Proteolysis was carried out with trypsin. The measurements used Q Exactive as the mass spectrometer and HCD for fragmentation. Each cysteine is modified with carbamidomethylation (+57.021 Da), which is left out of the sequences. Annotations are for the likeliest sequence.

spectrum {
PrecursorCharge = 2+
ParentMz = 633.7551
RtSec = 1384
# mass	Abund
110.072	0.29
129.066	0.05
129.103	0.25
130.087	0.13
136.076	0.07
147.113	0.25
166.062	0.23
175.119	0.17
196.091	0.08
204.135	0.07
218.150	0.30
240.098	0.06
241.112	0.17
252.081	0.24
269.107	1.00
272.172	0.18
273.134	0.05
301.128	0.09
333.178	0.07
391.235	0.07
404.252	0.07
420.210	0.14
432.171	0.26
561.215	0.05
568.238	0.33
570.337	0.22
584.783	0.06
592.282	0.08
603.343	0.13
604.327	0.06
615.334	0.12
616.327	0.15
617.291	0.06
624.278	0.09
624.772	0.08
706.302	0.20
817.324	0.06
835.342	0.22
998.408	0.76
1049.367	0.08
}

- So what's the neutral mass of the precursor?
  1265.496 Da, obtained as 2 × (m/z − 1.00728).

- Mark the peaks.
  110.07 imm(H); 129.10 y1-18; 130.09 y1-17; 136.08 imm(Y); 147.11 y1; 218.15 y2; 241.11 a2; 269.11 b2; 273.13 internal HY-28; 301.13 internal HY; 333.18 y3; 420.21 y4; 432.17 b3; 561.22 b4; 568.24 y10^2+; 706.30 y7; 835.34 y8; 998.41 y9; 1049.37 b9

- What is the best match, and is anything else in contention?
  MHYEGNDSDAK (0.99)

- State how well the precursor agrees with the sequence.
  Calculated m/z 633.7564 implies an error of -2.1 ppm.